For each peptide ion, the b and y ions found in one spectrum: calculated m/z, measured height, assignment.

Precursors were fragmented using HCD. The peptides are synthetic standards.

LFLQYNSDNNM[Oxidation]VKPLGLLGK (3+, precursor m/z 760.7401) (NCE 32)
147.11[11.6] y1
204.13[29.3] y2
261.16[100.0] b2
317.22[18.1] y3
374.24[15.5] b3
430.30[4.3] y4
487.32[10.6] y5
502.30[4.1] b4
593.35[2.2] y11^2+
600.41[2.0] y6
650.38[12.8] y12^2+
697.46[46.5] y7
707.89[13.0] y13^2+
751.41[19.8] y14^2+
808.43[27.6] y15^2+
825.56[11.8] y8
889.96[43.5] y16^2+
924.62[4.4] y9
953.99[13.1] y17^2+
1010.53[13.0] y18^2+
1071.66[2.9] y10
1299.75[2.4] y12

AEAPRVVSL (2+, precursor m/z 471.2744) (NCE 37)
132.10[69.5] y1
201.09[92.1] b2
219.13[51.1] y2
272.12[6.8] b3
362.21[4.0] b7^2+
405.73[2.8] b8^2+
525.28[22.5] b5
573.37[8.7] y5
624.35[18.6] b6
670.42[95.3] y6
723.41[20.8] b7
741.46[100.0] y7
810.45[7.4] b8
870.50[12.0] y8

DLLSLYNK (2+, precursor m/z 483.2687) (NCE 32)
147.11[8.2] y1
229.12[80.6] b2
261.16[46.5] y2
342.20[6.9] b3
369.21[1.9] y6^2+
424.22[43.2] y3
429.23[2.5] b4
537.30[24.4] y4
624.34[100.0] y5
737.42[90.2] y6
850.50[0.3] y7

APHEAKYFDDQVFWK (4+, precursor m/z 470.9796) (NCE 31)
147.11[29.2] y1
169.10[14.6] b2
240.63[8.0] y3^2+
290.17[3.2] y4^2+
306.16[29.4] b3
333.19[52.3] y2
353.83[1.1] b9^3+
392.18[3.6] b10^3+
399.20[2.1] b7^2+
435.20[8.1] b4
472.73[5.0] b8^2+
480.26[100.0] y3
506.24[5.8] b5
530.25[13.1] b9^2+
571.61[0.8] y13^3+
579.33[25.6] y4
587.76[16.3] b10^2+
603.96[0.7] y14^3+
634.33[5.0] b6
651.79[7.6] b11^2+
707.39[1.0] y5
797.39[3.0] b7
944.46[1.7] b8
1059.49[2.0] b9